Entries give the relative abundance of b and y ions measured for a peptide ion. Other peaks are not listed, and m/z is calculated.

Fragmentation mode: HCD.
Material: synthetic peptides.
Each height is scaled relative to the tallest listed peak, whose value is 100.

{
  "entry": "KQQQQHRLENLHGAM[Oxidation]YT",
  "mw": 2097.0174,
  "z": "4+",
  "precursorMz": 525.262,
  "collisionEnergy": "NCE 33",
  "m_z": [120.066, 257.161, 283.129, 430.894, 467.752, 514.275, 524.294, 526.229, 533.282, 556.961, 588.815, 605.973, 645.837, 660.327, 702.379, 770.908, 799.419, 834.938, 908.455],
  "I": [72, 3, 10, 4, 3, 20, 3, 6, 72, 95, 3, 100, 13, 3, 22, 10, 3, 5, 4],
  "label": ["y1", "b2", "y2", "b10+++", "b7++", "b12+++", "b8++", "y9++", "b13+++", "b14+++", "b9++", "b15+++", "b10++", "b16+++", "b11++", "b12++", "b13++", "b14++", "b15++"]
}

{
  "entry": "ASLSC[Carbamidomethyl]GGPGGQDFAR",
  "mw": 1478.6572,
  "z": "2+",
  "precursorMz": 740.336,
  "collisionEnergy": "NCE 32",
  "m_z": [159.076, 175.119, 246.156, 272.160, 359.193, 393.224, 424.206, 452.717, 481.228, 508.251, 519.223, 561.243, 604.759, 633.266, 636.310, 661.301, 693.331, 750.353, 787.340, 847.406, 904.427, 961.449, 1121.479, 1208.511, 1321.595],
  "I": [9, 13, 10, 6, 13, 22, 17, 6, 2, 12, 2, 13, 8, 1, 7, 3, 16, 13, 1, 78, 43, 100, 47, 44, 3],
  "label": ["b2", "y1", "y2", "b3", "b4", "y3", "y8++", "y9++", "y10++", "y4", "b5", "y11++", "y12++", "b7", "y5", "y13++", "y6", "y7", "b9", "y8", "y9", "y10", "y11", "y12", "y13"]
}

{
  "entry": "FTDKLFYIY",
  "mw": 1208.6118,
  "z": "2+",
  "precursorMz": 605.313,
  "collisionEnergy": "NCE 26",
  "m_z": [182.081, 249.123, 295.165, 364.150, 376.703, 458.229, 492.245, 514.776, 605.329, 752.398, 846.476, 915.461, 961.503, 1028.545, 1062.551],
  "I": [100, 9, 31, 1, 1, 25, 6, 4, 13, 22, 1, 99, 10, 49, 4],
  "label": ["y1", "b2", "y2", "b3", "b6++", "y3", "b4", "b8++", "b5", "b6", "y6", "b7", "y7", "b8", "y8"]
}

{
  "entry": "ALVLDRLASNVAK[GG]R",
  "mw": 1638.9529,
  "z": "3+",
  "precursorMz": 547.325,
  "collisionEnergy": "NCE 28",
  "m_z": [175.119, 185.128, 284.197, 394.722, 417.257, 488.294, 527.306, 564.833, 576.840, 587.362, 622.347, 668.409, 678.889, 701.405, 728.423, 781.493, 784.965, 788.437, 852.530, 939.562, 1053.605],
  "I": [1, 22, 7, 1, 2, 15, 1, 3, 1, 4, 18, 4, 66, 2, 100, 1, 3, 4, 2, 2, 4],
  "label": ["y1", "b2", "b3", "y6++", "y2", "y3", "b10++", "y9++", "b11++", "y4", "y10++", "b6", "y11++", "y5", "y12++", "b7", "y13++", "y6", "b8", "b9", "b10"]
}

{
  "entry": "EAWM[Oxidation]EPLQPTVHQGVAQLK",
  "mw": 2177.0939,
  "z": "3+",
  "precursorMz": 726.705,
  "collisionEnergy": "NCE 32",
  "m_z": [147.113, 201.087, 260.197, 387.166, 388.255, 440.754, 459.293, 490.288, 534.202, 540.812, 558.361, 589.338, 615.382, 653.367, 663.244, 709.909, 743.441, 758.436, 822.957, 880.500, 896.475, 979.568, 1001.440, 1080.616, 1177.669, 1305.727, 1418.811, 1515.864],
  "I": [15, 7, 18, 18, 6, 15, 13, 4, 10, 3, 3, 64, 27, 6, 4, 7, 18, 67, 9, 36, 6, 9, 2, 7, 100, 2, 2, 2],
  "label": ["y1", "b2", "y2", "b3", "y3", "y8++", "y4", "y9++", "b4", "y10++", "y5", "y11++", "y6", "y12++", "b5", "y13++", "y7", "y14++", "y15++", "y8", "y16++", "y9", "b8", "y10", "y11", "y12", "y13", "y14"]
}

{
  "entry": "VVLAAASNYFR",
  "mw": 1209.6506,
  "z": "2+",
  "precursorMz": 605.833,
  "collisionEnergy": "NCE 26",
  "m_z": [175.119, 199.144, 312.228, 322.187, 383.265, 414.704, 450.222, 454.302, 485.251, 506.764, 525.340, 556.298, 599.294, 686.326, 757.363, 828.400, 899.437, 1012.521, 1111.589],
  "I": [5, 88, 42, 6, 19, 4, 3, 10, 5, 17, 5, 2, 12, 45, 68, 100, 90, 93, 3],
  "label": ["y1", "b2", "b3", "y2", "b4", "y7++", "y8++", "b5", "y3", "y9++", "b6", "y10++", "y4", "y5", "y6", "y7", "y8", "y9", "y10"]
}

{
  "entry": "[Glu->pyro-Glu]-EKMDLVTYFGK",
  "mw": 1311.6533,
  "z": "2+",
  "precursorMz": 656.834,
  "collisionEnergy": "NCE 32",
  "m_z": [147.113, 204.134, 240.134, 351.203, 371.175, 486.202, 514.266, 599.286, 601.318, 615.314, 698.354, 714.382, 799.402, 827.466, 942.493, 962.465, 1073.534, 1109.534],
  "I": [16, 62, 81, 74, 38, 55, 46, 26, 3, 100, 16, 75, 5, 33, 46, 4, 35, 1],
  "label": ["y1", "y2", "b2", "y3", "b3", "b4", "y4", "b5", "y10++", "y5", "b6", "y6", "b7", "y7", "y8", "b8", "y9", "b9"]
}

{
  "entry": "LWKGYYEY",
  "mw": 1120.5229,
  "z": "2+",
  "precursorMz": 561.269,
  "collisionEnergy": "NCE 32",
  "m_z": [182.081, 300.171, 311.124, 428.266, 474.187, 485.287, 648.350, 811.414, 822.367, 940.456, 1008.446],
  "I": [100, 14, 4, 2, 2, 6, 12, 16, 34, 10, 17],
  "label": ["y1", "b2", "y2", "b3", "y3", "b4", "b5", "b6", "y6", "b7", "y7"]
}

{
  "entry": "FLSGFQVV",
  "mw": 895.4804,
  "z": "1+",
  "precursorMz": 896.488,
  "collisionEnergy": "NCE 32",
  "m_z": [118.086, 261.160, 345.213, 348.192, 405.213, 552.282, 680.340, 779.409],
  "I": [55, 94, 19, 38, 77, 94, 100, 45],
  "label": ["y1", "b2", "y3", "b3", "b4", "b5", "b6", "b7"]
}

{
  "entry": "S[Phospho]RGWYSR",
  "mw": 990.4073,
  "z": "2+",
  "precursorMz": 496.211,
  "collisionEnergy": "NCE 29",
  "m_z": [175.119, 262.151, 412.712, 425.214, 611.294, 668.315],
  "I": [34, 11, 100, 20, 17, 54],
  "label": ["y1", "y2", "y6++", "y3", "y4", "y5"]
}

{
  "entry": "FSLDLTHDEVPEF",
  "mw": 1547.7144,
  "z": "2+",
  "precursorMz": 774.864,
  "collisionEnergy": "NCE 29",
  "m_z": [166.086, 295.129, 392.182, 529.743, 814.409, 929.436, 1058.479, 1157.547, 1383.643],
  "I": [9, 5, 80, 2, 1, 7, 41, 100, 3],
  "label": ["y1", "y2", "y3", "b9++", "b7", "b8", "b9", "b10", "b12"]
}

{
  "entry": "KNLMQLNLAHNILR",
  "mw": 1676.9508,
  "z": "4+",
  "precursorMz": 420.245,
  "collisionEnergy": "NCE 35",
  "m_z": [175.119, 243.145, 288.203, 326.698, 356.229, 362.217, 401.287, 418.759, 475.780, 487.270, 515.330, 532.322, 615.328, 652.389, 723.426, 836.510, 950.553],
  "I": [100, 13, 35, 55, 47, 37, 19, 23, 26, 39, 58, 16, 20, 64, 54, 8, 6],
  "label": ["y1", "b2", "y2", "y5++", "b3", "y6++", "y3", "y7++", "y8++", "b4", "y4", "y9++", "b5", "y5", "y6", "y7", "y8"]
}

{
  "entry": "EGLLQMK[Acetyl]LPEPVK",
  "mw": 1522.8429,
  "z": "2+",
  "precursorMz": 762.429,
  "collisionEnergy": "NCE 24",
  "m_z": [147.113, 187.071, 300.155, 343.234, 413.239, 472.277, 492.283, 541.298, 556.313, 569.329, 612.855, 669.397, 672.339, 682.413, 689.376, 842.444, 852.519, 955.528, 983.559, 1111.618, 1181.623, 1224.702, 1377.745],
  "I": [10, 10, 43, 47, 15, 4, 3, 14, 18, 98, 30, 5, 13, 50, 2, 17, 62, 30, 100, 82, 11, 21, 6],
  "label": ["y1", "b2", "b3", "y3", "b4", "y4", "y8++", "b5", "y9++", "y5", "y10++", "y11++", "b6", "y6", "b12++", "b7", "y7", "b8", "y8", "y9", "b10", "y10", "b12"]
}

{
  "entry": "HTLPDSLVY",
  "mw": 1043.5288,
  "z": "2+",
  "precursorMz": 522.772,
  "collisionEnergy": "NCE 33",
  "m_z": [182.081, 225.129, 239.114, 281.150, 282.642, 326.158, 352.198, 564.278, 651.310, 764.394, 863.462],
  "I": [84, 1, 27, 27, 1, 5, 32, 19, 95, 100, 22],
  "label": ["y1", "b4++", "b2", "y2", "b5++", "b6++", "b3", "b5", "b6", "b7", "b8"]
}